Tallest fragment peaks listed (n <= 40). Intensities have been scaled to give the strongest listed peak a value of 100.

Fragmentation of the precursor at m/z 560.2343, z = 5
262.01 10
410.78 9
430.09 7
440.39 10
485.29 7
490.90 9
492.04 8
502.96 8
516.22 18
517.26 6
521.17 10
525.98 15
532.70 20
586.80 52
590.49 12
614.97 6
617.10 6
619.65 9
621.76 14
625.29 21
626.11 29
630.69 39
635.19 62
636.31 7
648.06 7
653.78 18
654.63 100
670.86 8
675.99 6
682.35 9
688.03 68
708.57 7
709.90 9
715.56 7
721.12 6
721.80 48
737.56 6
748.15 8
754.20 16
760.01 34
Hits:
1. TC(+57.02)C(+57.02)VDTTSDFHTC(+57.02)QDKGGHC(+57.02)VSPK: high, 90%
Modifications: carbamidomethylation on C2, carbamidomethylation on C3, carbamidomethylation on C13 and carbamidomethylation on C20 | Theoretical neutral mass: 2796.1360 Da | Explained intensity: 37% | Bonds covered: 10 of 23 | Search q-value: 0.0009 | Measured neutral mass: 2796.135 Da | Residues the ladder does not order: T1-C2, C3-V4, T7-S8, F10-H11, T12-D15, K16-H19, V21-K24
Peak labels:
262.01,b2
430.09,y4
485.29,y9++
521.17,b4
586.80,y15+++
590.49,y5
625.29,y16+++
688.03,y18+++
721.80,y19+++
737.56,y13++
760.01,y20+++

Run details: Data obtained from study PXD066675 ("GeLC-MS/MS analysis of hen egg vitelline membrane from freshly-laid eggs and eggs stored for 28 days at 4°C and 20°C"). Species sampled: Gallus gallus. Experimental condition: strain: Lohmann Tradition laying hens; material: egg vitelline membrane; time: 0 days (freshly laid); treatment: none (freshly laid). Protease used: trypsin. Instrument = LTQ Orbitrap Velos. The fragment scans are low resolution (about ±0.5 m/z).